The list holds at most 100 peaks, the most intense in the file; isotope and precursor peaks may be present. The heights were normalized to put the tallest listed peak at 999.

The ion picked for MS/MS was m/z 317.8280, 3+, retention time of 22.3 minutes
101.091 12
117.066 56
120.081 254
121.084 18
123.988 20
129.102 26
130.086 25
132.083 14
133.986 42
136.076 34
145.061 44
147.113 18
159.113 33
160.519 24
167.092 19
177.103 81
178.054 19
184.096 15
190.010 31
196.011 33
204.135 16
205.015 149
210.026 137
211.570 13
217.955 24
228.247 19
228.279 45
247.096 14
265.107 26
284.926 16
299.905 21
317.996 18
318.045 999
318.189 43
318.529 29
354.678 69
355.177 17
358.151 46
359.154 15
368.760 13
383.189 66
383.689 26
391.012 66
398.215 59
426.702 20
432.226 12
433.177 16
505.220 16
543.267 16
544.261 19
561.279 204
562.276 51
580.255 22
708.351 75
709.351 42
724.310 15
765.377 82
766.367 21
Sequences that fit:
1. VSGFYH(+57.02)GK, 0.90
Modifications: carbamidomethylation on H6 | Molecular formula: C44H62N12O12 | Calculated mass: 950.4610 Da | Measured neutral mass: 950.462 Da | Residues whose order the peaks leave open: none
Assignments:
  120.081 imm(F)
  561.279 y4
  765.377 y6
  708.351 y5
  354.678 y5++
  383.189 y6++
  398.215 y3
  117.066 internal SG-CO
  358.151 internal YH(+57.02)
  145.061 internal SG
  709.351 y5 M+1
  136.076 imm(Y)
  159.113 a2
  129.102 y1-H2O
  383.689 y6++ M+1
  130.086 y1-NH3
  426.702 y7++
  147.113 y1
  121.084 imm(F) M+1
  355.177 y5++ M+1
  505.220 internal FYH(+57.02)
  204.135 y2
  543.267 y4-H2O
  359.154 internal YH(+57.02) M+1

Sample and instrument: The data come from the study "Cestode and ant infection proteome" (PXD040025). Species sampled: Temnothorax nylanderi. Proteolytic enzyme: trypsin. Spectra from Q Exactive HF, fragmentation method HCD.